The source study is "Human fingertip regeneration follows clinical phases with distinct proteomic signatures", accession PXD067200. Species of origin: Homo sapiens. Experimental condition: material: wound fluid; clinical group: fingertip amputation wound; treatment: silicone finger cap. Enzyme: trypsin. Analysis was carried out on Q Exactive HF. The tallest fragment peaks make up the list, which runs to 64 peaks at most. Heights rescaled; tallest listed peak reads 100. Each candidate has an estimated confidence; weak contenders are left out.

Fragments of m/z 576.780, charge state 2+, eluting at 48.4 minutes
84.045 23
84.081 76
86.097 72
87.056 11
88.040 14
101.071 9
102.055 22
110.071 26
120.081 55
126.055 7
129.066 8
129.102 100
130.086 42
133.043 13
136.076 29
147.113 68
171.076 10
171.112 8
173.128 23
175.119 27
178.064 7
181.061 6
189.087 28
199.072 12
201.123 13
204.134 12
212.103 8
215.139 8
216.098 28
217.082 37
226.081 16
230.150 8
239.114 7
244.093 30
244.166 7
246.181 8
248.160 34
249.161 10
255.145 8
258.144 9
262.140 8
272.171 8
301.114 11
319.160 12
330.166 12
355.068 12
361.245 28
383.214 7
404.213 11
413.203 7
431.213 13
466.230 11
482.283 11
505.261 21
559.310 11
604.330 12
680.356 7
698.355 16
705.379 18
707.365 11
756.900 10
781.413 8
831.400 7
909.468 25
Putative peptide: NEGFTVTAEGK (confidence 0.99)
Formula: C49H77N13O19
Bonds covered: 8 of 10
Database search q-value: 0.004
Protein match: Complement C3 (C3, P01024)
Residues: 1327-1337
Observed mass: 1151.545 Da
Termini: one end was not made by the enzyme
Labelled peaks:
- y(1), 147.113
- y(2), 204.134
- y(4), 404.213
- y(5), 505.261
- y(6), 604.330
- y(7), 705.379
- y(9), 909.468
- b(2), 244.093
- b(3), 301.114
- y(1)-H2O, 129.102
- y(1)-NH3, 130.086
- b(2)-H2O, 226.081
- a(1), 87.056
- a(2), 216.098
- imm(E-H2O), 84.045
- imm(K-NH3), 84.081
- imm(E), 102.055
- imm(F), 120.081